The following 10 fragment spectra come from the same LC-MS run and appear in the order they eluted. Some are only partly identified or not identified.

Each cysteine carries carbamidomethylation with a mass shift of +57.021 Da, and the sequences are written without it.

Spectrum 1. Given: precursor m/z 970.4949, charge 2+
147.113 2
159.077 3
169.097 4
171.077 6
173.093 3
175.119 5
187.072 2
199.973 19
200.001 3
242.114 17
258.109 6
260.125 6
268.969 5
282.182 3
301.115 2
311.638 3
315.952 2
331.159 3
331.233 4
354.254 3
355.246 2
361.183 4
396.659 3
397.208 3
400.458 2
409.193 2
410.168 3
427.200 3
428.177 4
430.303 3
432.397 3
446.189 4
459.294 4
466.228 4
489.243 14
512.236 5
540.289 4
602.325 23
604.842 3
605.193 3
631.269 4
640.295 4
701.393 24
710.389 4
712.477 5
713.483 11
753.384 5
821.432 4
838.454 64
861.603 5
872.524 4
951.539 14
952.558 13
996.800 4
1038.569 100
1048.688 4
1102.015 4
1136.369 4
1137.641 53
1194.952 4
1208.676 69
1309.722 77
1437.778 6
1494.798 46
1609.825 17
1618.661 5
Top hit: STAADGQTAVSIHVLQGER
Conf.: 99%
Modified residues: none
Elemental formula: C80H134N26O30
Calculated monoisotopic mass: 1938.9759 Da
Cleavages seen: 15 of 18
Assigned peaks: int(AD-CO) 159.077, b2-H2O 171.077, int(TA) 173.093, y1 175.119, int(AD) 187.072, b3-H2O 242.114, int(AAD) 258.109, b3 260.125, int(DGQ) 301.115, b4 331.159, y3 361.183, b5-H2O 428.177, b5 446.189, y4 489.243, y5 602.325, y11^2+ 604.842, b7 631.269, y6 701.393, y13-H2O^2+ 710.389, y7-NH3 821.432, y7 838.454, y8 951.539, y9 1038.569, y10 1137.641, y11 1208.676, y12 1309.722, y13 1437.778, y14 1494.798, y15 1609.825

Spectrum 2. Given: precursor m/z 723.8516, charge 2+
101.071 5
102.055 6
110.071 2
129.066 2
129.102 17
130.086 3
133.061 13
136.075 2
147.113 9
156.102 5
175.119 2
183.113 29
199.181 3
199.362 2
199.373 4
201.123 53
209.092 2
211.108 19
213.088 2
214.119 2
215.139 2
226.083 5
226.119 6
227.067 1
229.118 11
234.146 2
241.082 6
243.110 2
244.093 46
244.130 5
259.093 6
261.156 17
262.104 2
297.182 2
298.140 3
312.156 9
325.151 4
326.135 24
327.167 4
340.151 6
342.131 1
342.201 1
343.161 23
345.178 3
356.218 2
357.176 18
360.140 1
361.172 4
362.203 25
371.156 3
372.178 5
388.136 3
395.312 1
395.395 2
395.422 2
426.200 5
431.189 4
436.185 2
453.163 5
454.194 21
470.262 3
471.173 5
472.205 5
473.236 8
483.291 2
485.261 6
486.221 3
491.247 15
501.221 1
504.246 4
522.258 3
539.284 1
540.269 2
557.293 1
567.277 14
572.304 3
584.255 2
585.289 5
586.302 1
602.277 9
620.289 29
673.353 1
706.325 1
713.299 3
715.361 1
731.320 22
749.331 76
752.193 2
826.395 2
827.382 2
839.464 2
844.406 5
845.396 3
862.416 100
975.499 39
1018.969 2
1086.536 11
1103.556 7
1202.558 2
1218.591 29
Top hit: EVN[Deamidated]QLIEEETNK
Conf.: 65%
Close rivals: EVNQ[Deamidated]LIEEETNK (prob. 35%)
Positional isomers that this scan does not fully resolve.
Assigned peaks (best match): immonium Q 101.071, a1 102.055, y1-H2O 129.102, y1-NH3 130.086, y1 147.113, a2 201.123, b2-H2O 211.108, b2 229.118, int(EE-H2O) 241.082, int(N[Deamidated]Q) 244.093, y2-NH3 244.130, int(EE) 259.093, y2 261.156, b3-H2O 326.135, int(EET-H2O) 342.131, int(VN[Deamidated]Q) 343.161, y3-NH3 345.178, int(LIE) 356.218, int(N[Deamidated]QL) 357.176, int(EET) 360.140, y3 362.203, int(IEE) 372.178, int(EEE) 388.136, b4-H2O 454.194, int(N[Deamidated]QLI) 470.262, b4 472.205, y4-H2O 473.236, int(LIEE) 485.261, y4 491.247, int(IEEE) 501.221, a5 557.293, b5-H2O 567.277, b5 585.289, y5-H2O 602.277, y5 620.289, y6-H2O 731.320, y6 749.331, y7-H2O 844.406, y7-NH3 845.396, y7 862.416, y8 975.499, y9-NH3 1086.536, y9 1103.556, y10 1218.591

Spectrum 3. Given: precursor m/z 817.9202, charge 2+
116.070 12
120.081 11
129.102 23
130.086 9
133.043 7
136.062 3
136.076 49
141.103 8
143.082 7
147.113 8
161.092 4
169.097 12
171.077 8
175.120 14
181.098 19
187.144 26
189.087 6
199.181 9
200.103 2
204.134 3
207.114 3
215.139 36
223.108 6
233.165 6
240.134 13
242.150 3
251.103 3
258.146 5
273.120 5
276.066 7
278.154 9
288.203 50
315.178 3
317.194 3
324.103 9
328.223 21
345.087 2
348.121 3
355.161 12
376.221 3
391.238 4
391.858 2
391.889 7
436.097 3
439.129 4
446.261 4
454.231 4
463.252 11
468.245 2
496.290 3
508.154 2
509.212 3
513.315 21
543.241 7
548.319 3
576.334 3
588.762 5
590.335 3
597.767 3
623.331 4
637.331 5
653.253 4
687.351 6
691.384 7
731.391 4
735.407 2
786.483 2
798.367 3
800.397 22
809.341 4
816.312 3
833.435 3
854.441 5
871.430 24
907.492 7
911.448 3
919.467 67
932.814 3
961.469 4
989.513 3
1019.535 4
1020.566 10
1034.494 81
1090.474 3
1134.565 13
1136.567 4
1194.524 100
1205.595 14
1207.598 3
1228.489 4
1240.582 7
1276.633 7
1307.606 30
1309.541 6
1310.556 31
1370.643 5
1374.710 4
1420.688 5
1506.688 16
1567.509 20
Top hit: TIIICN[Deamidated]TSSMPVAAR
Conf.: 99%
Modified residues: deamidation on N6
Elemental formula: C68H119N19O23S2
Calculated monoisotopic mass: 1633.8168 Da
Cleavages seen: 9 of 14
Assigned peaks: immonium C(cam) 133.043, int(AA) 143.082, int(TS-CO) 161.092, int(TS-H2O) 171.077, y1 175.120, a2 187.144, int(TS) 189.087, b2 215.139, int(VAA) 242.150, int(CN[Deamidated]) 276.066, y3 317.194, b3 328.223, y5-NH3 496.290, y5 513.315, y11-H2O^2+ 588.762, y11^2+ 597.767, y7 731.391, y9 919.467, y10 1034.494, y11 1194.524, y12 1307.606, y13 1420.688

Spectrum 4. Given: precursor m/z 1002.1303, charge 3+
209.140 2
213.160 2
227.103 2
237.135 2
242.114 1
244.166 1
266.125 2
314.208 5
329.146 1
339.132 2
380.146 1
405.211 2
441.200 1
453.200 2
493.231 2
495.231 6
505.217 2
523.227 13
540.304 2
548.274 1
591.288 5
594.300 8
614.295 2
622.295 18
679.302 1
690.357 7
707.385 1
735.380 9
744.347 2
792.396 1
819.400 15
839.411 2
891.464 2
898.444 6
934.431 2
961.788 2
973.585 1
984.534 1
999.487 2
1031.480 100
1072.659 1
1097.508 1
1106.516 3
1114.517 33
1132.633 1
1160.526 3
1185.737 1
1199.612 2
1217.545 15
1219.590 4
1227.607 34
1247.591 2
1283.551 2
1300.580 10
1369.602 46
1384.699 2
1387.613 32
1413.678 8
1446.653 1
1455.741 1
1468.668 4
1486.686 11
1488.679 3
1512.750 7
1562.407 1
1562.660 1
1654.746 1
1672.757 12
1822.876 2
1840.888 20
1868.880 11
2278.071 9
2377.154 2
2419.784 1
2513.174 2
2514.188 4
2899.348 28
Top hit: no peptide assigned

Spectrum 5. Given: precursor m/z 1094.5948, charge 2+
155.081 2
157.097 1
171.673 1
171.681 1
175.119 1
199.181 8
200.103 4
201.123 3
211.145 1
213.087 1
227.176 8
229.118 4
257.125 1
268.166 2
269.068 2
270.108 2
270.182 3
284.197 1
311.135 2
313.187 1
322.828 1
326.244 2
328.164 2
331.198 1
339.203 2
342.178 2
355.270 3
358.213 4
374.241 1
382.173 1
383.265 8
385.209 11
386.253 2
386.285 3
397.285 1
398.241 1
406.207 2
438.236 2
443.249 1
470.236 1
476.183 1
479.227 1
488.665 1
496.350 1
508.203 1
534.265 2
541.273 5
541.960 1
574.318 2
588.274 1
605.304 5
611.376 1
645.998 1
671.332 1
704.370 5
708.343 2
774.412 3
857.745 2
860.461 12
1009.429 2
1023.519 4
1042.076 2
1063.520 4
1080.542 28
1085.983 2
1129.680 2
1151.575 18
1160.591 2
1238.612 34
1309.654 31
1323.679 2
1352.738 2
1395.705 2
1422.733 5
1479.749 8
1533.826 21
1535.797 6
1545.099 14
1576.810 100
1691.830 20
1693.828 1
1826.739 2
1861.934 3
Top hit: IIVGIDPGLASAGYGVVAQSGSR via the M+1 peak
Conf.: 99%
Modified residues: none
Elemental formula: C96H159N27O31
Calculated monoisotopic mass: 2186.1695 Da
Cleavages seen: 18 of 22
Assigned peaks: int(PG) 155.081, int(VG) 157.097, y1 175.119, a2 199.181, int(AQ) 200.103, int(ID-CO) 201.123, int(DP) 213.087, b2 227.176, int(ID) 229.118, int(PGL) 268.166, int(DPG) 270.108, int(IVG) 270.182, b3 326.244, int(PGLA) 339.203, a4 355.270, b4 383.265, int(VGID) 385.209, int(VVAQ) 398.241, y4 406.207, b5 496.350, y5 534.265, y6-NH3 588.274, y6 605.304, b6 611.376, y7 704.370, y9 860.461, y10 1023.519, y11-NH3 1063.520, y11 1080.542, y12 1151.575, y13 1238.612, y14 1309.654, y15 1422.733, y16 1479.749, y17 1576.810, y18 1691.830, y20 1861.934

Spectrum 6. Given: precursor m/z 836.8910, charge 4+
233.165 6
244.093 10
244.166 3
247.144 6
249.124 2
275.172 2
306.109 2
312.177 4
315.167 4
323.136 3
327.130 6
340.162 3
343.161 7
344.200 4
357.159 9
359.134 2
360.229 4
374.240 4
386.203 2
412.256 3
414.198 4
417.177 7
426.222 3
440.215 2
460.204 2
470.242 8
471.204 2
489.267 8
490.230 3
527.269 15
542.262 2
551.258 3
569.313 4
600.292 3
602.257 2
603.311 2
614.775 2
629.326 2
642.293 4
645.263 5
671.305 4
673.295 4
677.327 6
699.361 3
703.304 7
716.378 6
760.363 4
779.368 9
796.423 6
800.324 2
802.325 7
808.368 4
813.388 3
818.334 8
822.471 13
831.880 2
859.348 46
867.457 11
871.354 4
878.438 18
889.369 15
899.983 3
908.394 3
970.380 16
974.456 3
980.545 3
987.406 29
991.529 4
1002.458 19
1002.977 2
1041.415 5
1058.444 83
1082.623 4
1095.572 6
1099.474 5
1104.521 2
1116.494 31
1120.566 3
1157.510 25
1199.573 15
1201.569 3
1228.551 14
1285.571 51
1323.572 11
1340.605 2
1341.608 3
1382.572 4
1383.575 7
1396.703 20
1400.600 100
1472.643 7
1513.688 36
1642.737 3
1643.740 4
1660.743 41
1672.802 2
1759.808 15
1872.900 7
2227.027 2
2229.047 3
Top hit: TDKDGWDAINPQMLVFIN[Deamidated]GAVAQGCDTNHR
Conf.: 99%
Modified residues: deamidation on N18
Elemental formula: C142H218N42O48S2
Calculated monoisotopic mass: 3343.5350 Da
Cleavages seen: 23 of 29
Assigned peaks: int(N[Deamidated]GA) 244.093, int(VF) 247.144, y2 312.177, int(NPQ) 340.162, int(N[Deamidated]GAV) 343.161, int(MLV) 344.200, int(PQM) 357.159, int(DGW) 359.134, int(LVF) 360.229, int(DAIN) 414.198, y3 426.222, b4 460.204, int(PQML) 470.242, int(NPQM) 471.204, y4 527.269, int(PQMLV) 569.313, y11^2+ 614.775, y5 642.293, b12^2+ 671.305, b6 703.304, int(PQMLVF) 716.378, b7-H2O 800.324, y6 802.325, b7 818.334, y7 859.348, b8-H2O 871.354, b8 889.369, y8-NH3 970.380, a9 974.456, y8 987.406, b9 1002.458, y9-NH3 1041.415, y9 1058.444, b10-NH3 1099.474, b10 1116.494, y10 1157.510, y11 1228.551, y12 1285.571, b12 1341.608, y13-NH3 1383.575, y13 1400.600, b13 1472.643, y14 1513.688, y15-H2O 1642.737, y15-H2O M+1 1643.740, y15 1660.743, y16 1759.808, y17 1872.900, y20 2229.047

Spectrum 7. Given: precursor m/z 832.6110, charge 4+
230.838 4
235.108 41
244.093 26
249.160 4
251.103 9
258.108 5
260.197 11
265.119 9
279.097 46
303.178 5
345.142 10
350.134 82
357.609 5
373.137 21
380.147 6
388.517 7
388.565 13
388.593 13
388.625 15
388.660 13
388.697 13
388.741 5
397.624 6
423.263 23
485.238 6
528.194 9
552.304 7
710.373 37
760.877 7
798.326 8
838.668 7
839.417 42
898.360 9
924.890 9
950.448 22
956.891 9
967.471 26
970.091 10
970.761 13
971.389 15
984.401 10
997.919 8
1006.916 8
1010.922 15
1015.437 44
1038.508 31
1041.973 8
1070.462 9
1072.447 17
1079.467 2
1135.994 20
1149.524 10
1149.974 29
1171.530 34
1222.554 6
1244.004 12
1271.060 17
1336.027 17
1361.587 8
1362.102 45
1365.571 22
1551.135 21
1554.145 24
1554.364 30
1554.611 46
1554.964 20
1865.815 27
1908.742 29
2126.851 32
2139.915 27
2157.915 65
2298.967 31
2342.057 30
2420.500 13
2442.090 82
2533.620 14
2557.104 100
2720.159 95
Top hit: AYDAGEYDTAIEYSQLAENFAQESAEYIK + a calcium ion in place of two protons (+37.947 Da) (site open)
Conf.: 40%
Close rivals: something unlisted (prob. 60%)
Assigned peaks: b2 235.108, int(DAG) 244.093, int(AGE) 258.108, y2 260.197, int(QES) 345.142, b3 350.134, int(DAGE) 373.137, int(YDT) 380.147, y3 423.263, y4 552.304, y6 710.373, y7 839.417, y16-NH3^2+ 924.890, y8-NH3 950.448, y8 967.471, y9 1038.508, y18-H2O^2+ 1070.462, y18^2+ 1079.467, y20^2+ 1171.530, y22-NH3^2+ 1271.060, y16 1865.815, y18-H2O 2139.915, y18 2157.915, y20 2342.057

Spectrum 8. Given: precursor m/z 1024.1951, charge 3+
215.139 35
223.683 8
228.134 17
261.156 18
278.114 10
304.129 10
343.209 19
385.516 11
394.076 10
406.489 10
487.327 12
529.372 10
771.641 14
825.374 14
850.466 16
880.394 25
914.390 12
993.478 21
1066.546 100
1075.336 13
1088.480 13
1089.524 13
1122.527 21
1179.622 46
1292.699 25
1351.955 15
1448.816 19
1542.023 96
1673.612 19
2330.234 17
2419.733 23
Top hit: EIPLHMQSGEINNSLNLLSEFSELLNK via the M+1 peak
Conf.: 85%
Close rivals: something unlisted (prob. 15%)
Modified residues: none
Elemental formula: C134H217N35O45S
Calculated monoisotopic mass: 3068.5489 Da
Cleavages seen: 8 of 26
Assigned peaks: a2 215.139, int(IN) 228.134, y2 261.156, y4 487.327, y7 850.466, b9 993.478, y9 1066.546, b10 1122.527, y10 1179.622, y11 1292.699

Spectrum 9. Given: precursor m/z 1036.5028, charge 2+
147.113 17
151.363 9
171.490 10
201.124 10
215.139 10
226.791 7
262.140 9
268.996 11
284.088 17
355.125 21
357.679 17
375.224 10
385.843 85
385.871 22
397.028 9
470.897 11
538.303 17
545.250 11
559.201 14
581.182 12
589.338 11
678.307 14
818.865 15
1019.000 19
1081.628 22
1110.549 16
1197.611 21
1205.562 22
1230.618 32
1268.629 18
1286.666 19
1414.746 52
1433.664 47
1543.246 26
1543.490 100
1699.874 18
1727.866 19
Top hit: EGDAADVAILELVDYTLDK plus a sodium ion in place of a proton (+21.982 Da), site not determined
Conf.: 90%
Assigned peaks: y1 147.113, y2 262.140, b3-H2O 284.088, b4-H2O 355.125, y3 375.224, b6 559.201, b12 1197.611, y10 1230.618, y12 1414.746, b14 1433.664, y15 1699.874

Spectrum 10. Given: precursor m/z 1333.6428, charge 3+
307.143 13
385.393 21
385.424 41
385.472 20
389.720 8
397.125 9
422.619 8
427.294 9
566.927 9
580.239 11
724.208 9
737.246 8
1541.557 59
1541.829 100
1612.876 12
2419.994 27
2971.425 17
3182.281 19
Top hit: VIITPHVGSSTDEAALNMIETSFENLKEYLDTGDCK via the M+1 peak
Conf.: 55%
Close rivals: something unlisted (prob. 45%)
Assigned peaks: y2 307.143, b4 427.294, y5 580.239

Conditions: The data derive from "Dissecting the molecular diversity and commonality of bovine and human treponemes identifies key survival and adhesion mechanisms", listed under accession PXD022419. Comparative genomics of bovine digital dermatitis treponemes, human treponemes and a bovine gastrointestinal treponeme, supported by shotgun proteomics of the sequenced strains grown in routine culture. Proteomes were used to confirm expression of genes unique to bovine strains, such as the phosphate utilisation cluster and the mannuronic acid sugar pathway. Sample details: organism: Treponema phagedenis; material: cell pellet. Peptides were produced with trypsin as the protease. Mass spectrometer: Q Exactive.